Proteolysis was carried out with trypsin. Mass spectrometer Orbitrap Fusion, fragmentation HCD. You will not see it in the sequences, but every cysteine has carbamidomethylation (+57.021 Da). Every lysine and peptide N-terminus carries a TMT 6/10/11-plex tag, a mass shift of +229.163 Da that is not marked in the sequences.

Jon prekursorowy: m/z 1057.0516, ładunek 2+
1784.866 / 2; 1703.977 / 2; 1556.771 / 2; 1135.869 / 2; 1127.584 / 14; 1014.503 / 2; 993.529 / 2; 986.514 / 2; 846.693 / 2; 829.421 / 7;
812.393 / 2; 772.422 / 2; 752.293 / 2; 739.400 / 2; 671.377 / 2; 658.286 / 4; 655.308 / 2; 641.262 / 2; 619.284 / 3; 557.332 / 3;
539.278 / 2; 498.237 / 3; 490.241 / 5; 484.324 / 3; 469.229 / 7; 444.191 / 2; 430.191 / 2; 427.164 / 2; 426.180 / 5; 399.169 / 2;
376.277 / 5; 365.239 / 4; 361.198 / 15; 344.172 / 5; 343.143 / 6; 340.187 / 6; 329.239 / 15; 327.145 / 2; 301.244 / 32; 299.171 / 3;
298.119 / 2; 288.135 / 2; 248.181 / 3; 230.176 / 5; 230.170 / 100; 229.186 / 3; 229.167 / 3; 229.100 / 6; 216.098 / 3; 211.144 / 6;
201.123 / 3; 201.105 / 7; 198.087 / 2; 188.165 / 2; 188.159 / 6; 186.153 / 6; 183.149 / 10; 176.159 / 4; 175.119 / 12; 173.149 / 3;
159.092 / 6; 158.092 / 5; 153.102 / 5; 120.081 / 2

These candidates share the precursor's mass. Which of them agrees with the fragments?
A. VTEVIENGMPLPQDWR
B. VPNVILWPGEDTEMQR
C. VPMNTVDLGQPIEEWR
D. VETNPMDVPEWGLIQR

Choice C (VPMNTVDLGQPIEEWR).

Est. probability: 0.99
Annotation: y1 = 175.119, y2 = 361.198, y3 = 490.241, y4 = 619.284, y6 = 829.421, y8 = 1014.503, y9 = 1127.584, y13 = 1556.771, y15 = 1784.866, b1 = 329.239, b3 = 557.332, b4 = 671.377, b5 = 772.422, b7 = 986.514, y1-NH3 = 158.092, y2-NH3 = 344.172, y6-NH3 = 812.393, a1 = 301.244, int(LGQ) = 299.171, int(PIE) = 340.187, int(PMN) = 343.143, int(NTVD) = 430.191, int(PMNT) = 444.191, int(PIEE) = 469.229, int(PIEEW) = 655.308, int(PMNTVD) = 658.286, immonium W = 159.092, intact tag = 230.170